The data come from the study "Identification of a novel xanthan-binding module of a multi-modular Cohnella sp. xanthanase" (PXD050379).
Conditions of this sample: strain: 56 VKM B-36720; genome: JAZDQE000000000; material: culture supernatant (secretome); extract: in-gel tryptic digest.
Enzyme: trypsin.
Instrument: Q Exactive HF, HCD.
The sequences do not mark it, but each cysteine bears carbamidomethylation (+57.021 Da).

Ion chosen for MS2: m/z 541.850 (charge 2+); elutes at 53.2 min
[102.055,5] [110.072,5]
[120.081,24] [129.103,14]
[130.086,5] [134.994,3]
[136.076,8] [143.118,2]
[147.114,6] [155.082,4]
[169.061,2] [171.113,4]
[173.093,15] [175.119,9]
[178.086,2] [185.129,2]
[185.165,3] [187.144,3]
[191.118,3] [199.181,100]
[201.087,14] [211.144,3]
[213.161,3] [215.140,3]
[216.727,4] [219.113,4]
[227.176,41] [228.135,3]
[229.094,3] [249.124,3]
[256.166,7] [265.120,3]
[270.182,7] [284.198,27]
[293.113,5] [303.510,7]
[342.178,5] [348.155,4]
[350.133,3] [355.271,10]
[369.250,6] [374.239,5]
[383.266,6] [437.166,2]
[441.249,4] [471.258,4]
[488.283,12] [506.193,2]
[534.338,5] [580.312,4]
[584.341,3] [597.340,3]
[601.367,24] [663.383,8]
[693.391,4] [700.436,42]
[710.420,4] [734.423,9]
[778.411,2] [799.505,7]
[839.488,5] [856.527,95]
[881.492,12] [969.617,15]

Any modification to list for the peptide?
The answer is no.

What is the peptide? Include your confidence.
ILGVVLNNIK (prob. 99%)

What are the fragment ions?
199.181	a2
856.527	y8
700.436	y6
227.176	b2
284.198	b3
601.367	y5
969.617	y9
129.103	y1-H2O
488.283	y4
355.271	a4
270.182	LGV internal
799.505	y7
256.166	GVV internal
147.114	y1
369.250	LGVV internal
383.266	b4
342.178	LNN internal
374.239	y3
130.086	y1-NH3
171.113	LG internal
471.258	y4-NH3
441.249	VLNN internal
185.165	VL-CO internal
228.135	LN internal
584.341	y5-NH3
229.094	NN internal
213.161	VL internal
143.118	LG-CO internal

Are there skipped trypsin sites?
None.